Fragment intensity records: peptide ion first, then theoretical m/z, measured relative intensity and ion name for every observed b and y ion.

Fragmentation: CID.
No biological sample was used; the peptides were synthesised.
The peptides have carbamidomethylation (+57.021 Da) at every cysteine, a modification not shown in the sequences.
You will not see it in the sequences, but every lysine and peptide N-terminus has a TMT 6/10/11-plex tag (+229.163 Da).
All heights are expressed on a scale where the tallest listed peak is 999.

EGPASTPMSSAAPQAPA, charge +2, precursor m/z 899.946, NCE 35
BEGIN PEAKS
483.256 | 508 = y5
554.293 | 53 = y6
584.324 | 35 = b4
671.356 | 35 = b5
712.362 | 18 = y8
772.404 | 140 = b6
799.394 | 35 = y9
1000.497 | 35 = b8
1027.488 | 105 = y11
1087.529 | 35 = b9
1128.535 | 18 = y12
1174.561 | 35 = b10
1245.598 | 70 = b11
1316.635 | 999 = b12
1541.747 | 35 = b14
1612.784 | 210 = b15
END PEAKS

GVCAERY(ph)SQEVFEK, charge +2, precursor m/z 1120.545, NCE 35
BEGIN PEAKS
376.276 | 619 = y1
386.260 | 80 = b2
505.318 | 400 = y2
546.291 | 230 = b3
616.770 | 40 = b8^2+
617.328 | 140 = b4
652.387 | 999 = y3
680.800 | 10 = b9^2+
745.321 | 170 = b10^2+
746.370 | 599 = b5
747.863 | 230 = y9^2+
751.455 | 839 = y4
794.855 | 200 = b11^2+
847.903 | 90 = y11^2+
868.389 | 140 = b12^2+
880.498 | 370 = y5
902.472 | 180 = b6
927.918 | 140 = y12^2+
932.911 | 270 = b13^2+
977.453 | 190 = y13^2+
1008.556 | 220 = y6
1095.588 | 270 = y7
1145.501 | 70 = b7
1232.533 | 90 = b8
1338.618 | 120 = y8
1360.592 | 210 = b9
1489.634 | 699 = b10
1494.719 | 310 = y9
1588.703 | 639 = b11
1623.762 | 20 = y10
1694.799 | 80 = y11
1735.771 | 340 = b12
1854.829 | 20 = y12
1864.814 | 609 = b13
1953.898 | 30 = y13
END PEAKS

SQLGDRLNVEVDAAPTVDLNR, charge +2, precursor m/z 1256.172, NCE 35
BEGIN PEAKS
402.246 | 91 = y3
558.345 | 18 = b3
730.393 | 200 = b5
778.418 | 18 = b12^2+
814.442 | 109 = y7
849.455 | 36 = b14^2+
885.479 | 36 = y8
886.494 | 54 = b6
891.479 | 200 = y16^2+
956.516 | 781 = y9
977.503 | 36 = y18^2+
998.039 | 18 = b17^2+
999.578 | 36 = b7
1034.045 | 18 = y19^2+
1055.552 | 54 = b18^2+
1071.543 | 73 = y10
1098.074 | 73 = y20^2+
1112.095 | 54 = b19^2+
1113.621 | 36 = b8
1169.116 | 127 = b20^2+
1170.611 | 254 = y11
1212.690 | 164 = b9
1299.654 | 36 = y12
1341.732 | 91 = b10
1398.722 | 36 = y13
1440.801 | 36 = b11
1512.765 | 18 = y14
1555.828 | 999 = b12
1625.849 | 36 = y15
1626.865 | 54 = b13
1697.902 | 91 = b14
1781.950 | 109 = y16
1794.955 | 18 = b15
1896.002 | 18 = b16
END PEAKS

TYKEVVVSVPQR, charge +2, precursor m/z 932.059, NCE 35
BEGIN PEAKS
303.178 | 14 = y2
331.218 | 100 = b1
400.230 | 842 = y3
494.281 | 128 = b2
499.299 | 185 = y4
506.793 | 43 = y9^2+
586.331 | 671 = y5
589.863 | 585 = b6^2+
639.397 | 657 = b7^2+
682.913 | 814 = b8^2+
685.399 | 956 = y6
732.447 | 157 = b9^2+
766.954 | 728 = y11^2+
780.974 | 29 = b10^2+
784.468 | 714 = y7
845.003 | 428 = b11^2+
851.539 | 557 = b3
883.536 | 970 = y8
980.582 | 970 = b4
1012.579 | 628 = y9
1079.650 | 671 = b5
1178.719 | 999 = b6
1277.787 | 899 = b7
1364.819 | 557 = b8
1369.836 | 243 = y10
1463.887 | 400 = b9
1532.900 | 271 = y11
1688.999 | 300 = b11
END PEAKS

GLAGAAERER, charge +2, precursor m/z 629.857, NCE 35
BEGIN PEAKS
287.192 | 38 = b1
304.162 | 77 = y2
394.704 | 19 = y7^2+
400.276 | 154 = b2
460.263 | 173 = y3
471.313 | 96 = b3
478.280 | 96 = b8^2+
486.765 | 115 = y9^2+
528.334 | 135 = b4
542.801 | 442 = b9^2+
589.305 | 135 = y4
599.371 | 999 = b5
660.342 | 38 = y5
670.409 | 77 = b6
731.379 | 38 = y6
788.401 | 58 = y7
799.451 | 288 = b7
859.438 | 58 = y8
955.552 | 58 = b8
972.522 | 19 = y9
1084.595 | 403 = b9
END PEAKS

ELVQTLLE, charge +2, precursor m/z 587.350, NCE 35
BEGIN PEAKS
261.145 | 542 = y2
359.213 | 29 = b1
374.229 | 57 = y3
472.297 | 57 = b2
475.276 | 171 = y4
571.365 | 228 = b3
603.335 | 86 = y5
699.424 | 114 = b4
702.403 | 29 = y6
800.472 | 114 = b5
815.487 | 29 = y7
913.556 | 999 = b6
1026.640 | 86 = b7
END PEAKS

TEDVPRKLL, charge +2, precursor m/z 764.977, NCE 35
BEGIN PEAKS
331.218 | 30 = b1
428.303 | 40 = y5^2+
460.260 | 110 = b2
477.837 | 400 = y6^2+
535.350 | 140 = y7^2+
575.287 | 999 = b3
599.871 | 20 = y8^2+
602.444 | 80 = y3
642.887 | 110 = b7^2+
674.356 | 140 = b4
699.429 | 270 = b8^2+
758.545 | 20 = y4
855.598 | 200 = y5
927.510 | 40 = b6
954.666 | 819 = y6
1069.693 | 100 = y7
1198.736 | 40 = y8
END PEAKS

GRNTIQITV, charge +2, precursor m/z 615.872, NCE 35
BEGIN PEAKS
219.134 | 40 = y2
329.695 | 40 = b4^2+
386.237 | 50 = b5^2+
443.293 | 30 = b2
450.267 | 999 = b6^2+
460.277 | 20 = y4
506.809 | 629 = b7^2+
557.336 | 460 = b3
658.383 | 20 = b4
771.467 | 80 = b5
899.526 | 180 = b6
1012.610 | 110 = b7
END PEAKS

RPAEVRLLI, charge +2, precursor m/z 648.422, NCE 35
BEGIN PEAKS
342.206 | 20 = b4^2+
358.270 | 10 = y3
386.271 | 370 = b1
391.740 | 10 = b5^2+
455.790 | 20 = y8^2+
469.790 | 220 = b6^2+
483.324 | 30 = b2
514.371 | 30 = y4
526.332 | 230 = b7^2+
554.361 | 100 = b3
582.874 | 659 = b8^2+
613.440 | 999 = y5
683.404 | 739 = b4
742.482 | 10 = y6
782.472 | 20 = b5
813.519 | 20 = y7
910.572 | 969 = y8
END PEAKS

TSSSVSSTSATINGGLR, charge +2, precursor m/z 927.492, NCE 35
BEGIN PEAKS
331.218 | 140 = b1
345.224 | 10 = y3
402.246 | 50 = y4
418.250 | 140 = b2
505.282 | 190 = b3
516.289 | 130 = y5
592.314 | 480 = b4
629.373 | 110 = y6
691.382 | 460 = b5
730.421 | 190 = y7
778.414 | 320 = b6
801.458 | 160 = y8
865.446 | 160 = b7
888.490 | 360 = y9
966.494 | 130 = b8
989.537 | 230 = y10
1053.526 | 150 = b9
1076.569 | 390 = y11
1124.563 | 160 = b10
1163.601 | 999 = y12
1225.611 | 200 = b11
1262.670 | 290 = y13
1338.695 | 80 = b12
1349.702 | 250 = y14
1436.734 | 210 = y15
1452.738 | 90 = b13
1509.759 | 20 = b14
1523.766 | 340 = y16
1566.781 | 40 = b15
1679.865 | 120 = b16
END PEAKS